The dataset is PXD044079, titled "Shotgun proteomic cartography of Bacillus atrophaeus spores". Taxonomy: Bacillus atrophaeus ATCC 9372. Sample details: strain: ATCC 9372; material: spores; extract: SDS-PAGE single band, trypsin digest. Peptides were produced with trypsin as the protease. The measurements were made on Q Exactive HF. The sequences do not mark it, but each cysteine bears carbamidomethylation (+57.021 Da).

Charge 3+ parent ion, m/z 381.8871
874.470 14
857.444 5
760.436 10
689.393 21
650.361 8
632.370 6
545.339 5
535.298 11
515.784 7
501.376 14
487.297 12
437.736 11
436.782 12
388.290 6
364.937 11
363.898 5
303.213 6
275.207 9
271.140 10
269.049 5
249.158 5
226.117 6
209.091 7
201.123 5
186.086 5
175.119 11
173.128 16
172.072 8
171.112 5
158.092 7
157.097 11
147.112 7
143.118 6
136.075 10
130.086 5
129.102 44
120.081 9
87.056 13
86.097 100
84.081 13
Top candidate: IGVNAGSLEKR
Match confidence: almost certain
PTMs: none | Share of listed intensity explained: 67% | Bonds covered: 8 of 10 | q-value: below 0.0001 | Organism: Bacillus atrophaeus
Fragment matches:
imm. K-NH3 84.081
imm. L/I 86.097
imm. N 87.056
int GV-CO 129.102
a2+ 143.118
int GV 157.097
y1-NH3+ 158.092
b2+ 171.112
int SL-CO 173.128
y1+ 175.119
int NA 186.086
int SL 201.123
int GVN 271.140
y2+ 303.213
y8++ 437.736
y10++ 515.784
y4+ 545.339
y5+ 632.370
y6+ 689.393
y8-NH3+ 857.444
y8+ 874.470